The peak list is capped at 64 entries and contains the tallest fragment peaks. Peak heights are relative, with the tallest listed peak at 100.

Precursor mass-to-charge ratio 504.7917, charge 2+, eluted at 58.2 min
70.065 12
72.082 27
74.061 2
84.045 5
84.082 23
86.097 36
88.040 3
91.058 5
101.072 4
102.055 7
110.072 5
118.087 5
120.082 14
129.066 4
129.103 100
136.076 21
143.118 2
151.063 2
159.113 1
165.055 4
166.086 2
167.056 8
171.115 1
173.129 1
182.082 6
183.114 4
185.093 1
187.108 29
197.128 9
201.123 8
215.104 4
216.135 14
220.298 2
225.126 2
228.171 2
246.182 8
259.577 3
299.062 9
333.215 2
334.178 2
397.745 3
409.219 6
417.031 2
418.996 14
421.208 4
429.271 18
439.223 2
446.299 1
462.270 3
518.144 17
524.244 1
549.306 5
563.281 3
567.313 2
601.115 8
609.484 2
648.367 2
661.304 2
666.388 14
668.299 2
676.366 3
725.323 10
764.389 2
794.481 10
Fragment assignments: 118.087 [y1 +V], 246.182 [y2 +K], 333.215 [y3 +S], 446.299 [y4 +L], 666.388 [y6 +GY], 794.481 [y7 +K], 397.745 [y7 2+], 215.104 [b2 +DV], 563.281 [b5 +KGY], 676.366 [b6 +L], 228.171 [y2-H2O], 429.271 [y4-NH3], 648.367 [y6-H2O], 88.040 [a1], 187.108 [a2], 334.178 [internal GYL], 421.208 [internal GYLS], 462.270 [internal KGYL], 72.082 [imm(V)], 84.082 [imm(K-NH3)], 86.097 [imm(L/I)], 136.076 [imm(Y)]
Top candidate: DVKGYLSKV
Match probability: 0.99
Other candidates: none found
Modifications: none
Chemical formula: C46H77N11O14
Explained intensity: 41%
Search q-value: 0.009
Protein's organism: Homo sapiens
Measured neutral mass: 1007.569 Da
Order taken from the database: D1-V2, G4-Y5

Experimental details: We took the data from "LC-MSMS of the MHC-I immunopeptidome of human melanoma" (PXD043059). The sample is from Homo sapiens. Recorded for this sample: extract: MHC class I immunoprecipitated peptides. Proteolytic digestion was not part of the sample preparation. The data come from orbitrap.